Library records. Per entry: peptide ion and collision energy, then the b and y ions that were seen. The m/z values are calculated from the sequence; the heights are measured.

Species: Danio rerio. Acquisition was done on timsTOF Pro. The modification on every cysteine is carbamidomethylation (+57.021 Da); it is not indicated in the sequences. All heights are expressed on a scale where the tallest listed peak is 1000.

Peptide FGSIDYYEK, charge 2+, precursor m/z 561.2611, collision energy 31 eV
276.155 462 <y2>
292.129 94 <b3>
405.213 368 <b4>
439.219 1000 <y3>
520.240 396 <b5>
602.282 349 <y4>
717.309 566 <y5>
830.393 113 <y6>
917.425 321 <y7>
974.447 557 <y8>
975.409 255 <b8>

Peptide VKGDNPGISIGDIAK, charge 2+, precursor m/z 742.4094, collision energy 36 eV
218.150 559 <y2>
228.171 398 <b2>
285.192 237 <b3>
331.234 508 <y3>
400.219 1000 <b4>
446.261 559 <y4>
503.282 542 <y5>
514.262 381 <b5>
611.315 254 <b6>
616.366 542 <y6>
668.336 381 <b7>
703.398 483 <y7>
781.420 365 <b8>
816.483 254 <y8>
868.452 110 <b9>
873.504 381 <y9>
970.557 636 <y10>
981.536 110 <b10>
1038.558 178 <b11>
1084.600 195 <y11>
1153.585 85 <b12>
1199.627 169 <y12>
1256.648 356 <y13>
1266.669 203 <b13>
1337.706 93 <b14>

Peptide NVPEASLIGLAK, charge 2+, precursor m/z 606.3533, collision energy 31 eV
331.234 610 <y3>
388.255 988 <y4>
501.340 622 <y5>
511.251 585 <b5>
614.424 122 <y6>
701.456 695 <y7>
772.493 1000 <y8>
901.535 610 <y9>
998.588 878 <y10>
1097.656 110 <y11>

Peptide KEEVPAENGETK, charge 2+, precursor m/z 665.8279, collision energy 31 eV
248.160 313 <y2>
377.203 209 <y3>
387.187 687 <b3>
434.225 322 <y4>
486.256 765 <b4>
548.267 96 <y5>
583.309 348 <b5>
654.346 78 <b6>
677.310 278 <y6>
748.347 513 <y7>
783.388 104 <b7>
845.400 1000 <y8>
897.431 304 <b8>
944.468 278 <y9>
1073.511 339 <y10>
1083.495 96 <b10>
1184.543 104 <b11>
1202.554 348 <y11>